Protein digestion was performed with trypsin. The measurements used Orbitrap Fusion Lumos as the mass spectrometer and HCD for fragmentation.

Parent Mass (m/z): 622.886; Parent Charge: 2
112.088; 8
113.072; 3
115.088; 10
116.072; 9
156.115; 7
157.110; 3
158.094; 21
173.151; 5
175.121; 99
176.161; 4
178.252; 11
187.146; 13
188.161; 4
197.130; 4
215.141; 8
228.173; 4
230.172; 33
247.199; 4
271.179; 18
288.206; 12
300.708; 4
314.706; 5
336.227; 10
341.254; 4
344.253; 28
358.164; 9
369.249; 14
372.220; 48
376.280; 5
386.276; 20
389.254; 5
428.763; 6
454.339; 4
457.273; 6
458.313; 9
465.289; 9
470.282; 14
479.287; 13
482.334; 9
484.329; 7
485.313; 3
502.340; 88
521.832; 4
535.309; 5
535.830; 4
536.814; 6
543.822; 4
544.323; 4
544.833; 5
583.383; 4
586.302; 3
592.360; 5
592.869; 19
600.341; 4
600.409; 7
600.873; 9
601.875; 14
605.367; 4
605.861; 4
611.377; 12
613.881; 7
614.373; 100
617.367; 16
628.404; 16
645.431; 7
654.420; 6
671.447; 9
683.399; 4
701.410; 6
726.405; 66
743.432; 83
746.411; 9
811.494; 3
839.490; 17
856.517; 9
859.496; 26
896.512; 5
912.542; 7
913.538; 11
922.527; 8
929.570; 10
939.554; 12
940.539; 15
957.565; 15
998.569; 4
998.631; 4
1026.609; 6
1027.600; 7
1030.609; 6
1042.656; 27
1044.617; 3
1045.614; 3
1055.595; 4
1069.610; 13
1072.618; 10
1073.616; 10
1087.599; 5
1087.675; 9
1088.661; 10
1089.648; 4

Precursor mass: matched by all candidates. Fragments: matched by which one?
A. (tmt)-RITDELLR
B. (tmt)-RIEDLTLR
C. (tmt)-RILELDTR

B, i.e. (tmt)-RIEDLTLR.

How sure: 99%
Fragment assignments: 112.088 [imm. R-NH3] | 157.110 [y1-H2O] | 158.094 [y1-NH3] | 175.121 [y1] | 187.146 [int. LT-CO] | 197.130 [int. LT-H2O] | 215.141 [int. LT] | 230.172 [intact tag] | 271.179 [y2-NH3] | 288.206 [y2] | 358.164 [int. IED] | 372.220 [b4^2] | 386.276 [b1] | 389.254 [y3] | 428.763 [b5^2] | 470.282 [b6-H2O^2] | 479.287 [b6^2] | 482.334 [b2-NH3] | 484.329 [y4-H2O] | 485.313 [y4-NH3] | 502.340 [y4] | 535.830 [b7^2] | 600.341 [y5-NH3] | 600.409 [a3] | 611.377 [b3-NH3] | 613.881 [precursor-H2O^2] | 614.373 [precursor-NH3^2] | 617.367 [y5] | 628.404 [b3] | 726.405 [b4-NH3] | 743.432 [b4] | 746.411 [y6] | 839.490 [b5-NH3] | 856.517 [b5] | 859.496 [y7] | 929.570 [a6] | 939.554 [b6-H2O] | 940.539 [b6-NH3] | 957.565 [b6]